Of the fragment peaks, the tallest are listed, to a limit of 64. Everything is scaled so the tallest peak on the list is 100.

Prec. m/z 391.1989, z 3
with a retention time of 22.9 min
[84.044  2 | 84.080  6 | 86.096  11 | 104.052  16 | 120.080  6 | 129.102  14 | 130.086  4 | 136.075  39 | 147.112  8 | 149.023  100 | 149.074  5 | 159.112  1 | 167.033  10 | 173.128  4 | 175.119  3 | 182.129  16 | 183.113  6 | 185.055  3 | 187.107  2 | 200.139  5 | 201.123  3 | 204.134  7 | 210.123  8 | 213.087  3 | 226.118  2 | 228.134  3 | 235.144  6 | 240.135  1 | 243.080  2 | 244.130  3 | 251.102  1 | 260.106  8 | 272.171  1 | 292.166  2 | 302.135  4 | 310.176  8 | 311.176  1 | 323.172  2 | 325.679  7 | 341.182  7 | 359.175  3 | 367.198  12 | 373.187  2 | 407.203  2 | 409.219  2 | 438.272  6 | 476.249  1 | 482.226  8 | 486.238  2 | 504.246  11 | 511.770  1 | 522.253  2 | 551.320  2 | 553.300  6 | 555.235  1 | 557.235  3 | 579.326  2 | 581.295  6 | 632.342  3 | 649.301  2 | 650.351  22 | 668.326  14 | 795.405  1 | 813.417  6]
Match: MQVYPDKYK
Probability correct: 99%
Modified residues: none
Calculated mass: 1170.5743 Da
Matched intensity: 39%
Backbone bonds with an ion: 7 of 8
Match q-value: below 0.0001
Source protein: Phosphate carrier, putative (TGME49_278990, A0A125YTR3)
Position in protein: 214-222
Neutral mass: 1170.575 Da
Stretches of unproven order: M1-Q2
Labelled peaks:
m/z 84.044: Imm-Q-17
m/z 84.080: Imm-K-17
m/z 104.052: Imm-M
m/z 129.102: y1-18
m/z 130.086: y1-17
m/z 136.075: Imm-Y
m/z 147.112: y1
m/z 243.080: b2-17
m/z 260.106: b2
m/z 292.166: y2-18
m/z 310.176: y2
m/z 325.679: y5^2+
m/z 341.182: int(PDK)
m/z 359.175: b3
m/z 438.272: y3
m/z 504.246: int(YPDK)
m/z 511.770: y8-18^2+
m/z 553.300: y4
m/z 632.342: y5-18
m/z 650.351: y5
m/z 795.405: y6-18
m/z 813.417: y6

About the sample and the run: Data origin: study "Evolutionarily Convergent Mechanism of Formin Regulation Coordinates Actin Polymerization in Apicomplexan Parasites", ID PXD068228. The biological material was derived from Toxoplasma gondii ME49. Sample conditions: strain: ME49; extract: in-gel tryptic digest. Protease for the digest: trypsin. Data were collected on Orbitrap Eclipse.